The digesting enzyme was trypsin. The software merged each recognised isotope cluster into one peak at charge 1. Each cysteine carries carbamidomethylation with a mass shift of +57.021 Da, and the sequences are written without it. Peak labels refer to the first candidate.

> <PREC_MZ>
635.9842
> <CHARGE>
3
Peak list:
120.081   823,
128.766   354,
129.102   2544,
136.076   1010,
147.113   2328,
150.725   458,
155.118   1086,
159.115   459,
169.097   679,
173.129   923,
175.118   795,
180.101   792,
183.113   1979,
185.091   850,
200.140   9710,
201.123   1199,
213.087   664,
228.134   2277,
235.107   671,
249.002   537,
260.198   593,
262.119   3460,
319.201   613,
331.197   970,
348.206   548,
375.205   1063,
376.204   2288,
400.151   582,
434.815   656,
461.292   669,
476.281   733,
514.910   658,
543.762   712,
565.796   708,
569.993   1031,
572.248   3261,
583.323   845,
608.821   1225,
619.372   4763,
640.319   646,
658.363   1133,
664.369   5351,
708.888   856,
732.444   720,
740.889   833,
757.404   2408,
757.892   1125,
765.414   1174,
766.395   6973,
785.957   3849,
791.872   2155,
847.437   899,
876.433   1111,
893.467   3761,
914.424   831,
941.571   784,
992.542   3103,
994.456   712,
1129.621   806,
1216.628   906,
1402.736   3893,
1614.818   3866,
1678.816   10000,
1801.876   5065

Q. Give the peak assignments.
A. 120.081 = immonium F, 129.102 = y1-H2O, 147.113 = y1, 200.140 = a2, 201.123 = y2-NH3, 228.134 = b2, 319.201 = y3, 608.821 = y11^2+, 658.363 = y12^2+, 664.369 = y6, 757.892 = y14-NH3^2+, 765.414 = y7, 766.395 = y14^2+, 893.467 = y8, 992.542 = y9, 1129.621 = y10, 1216.628 = y11, 1402.736 = y13, 1614.818 = y15-CH4SO, 1678.816 = y15

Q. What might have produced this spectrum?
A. NLM(+15.99)ESVSHVQTPFTTAK
Match confidence: confident, 99%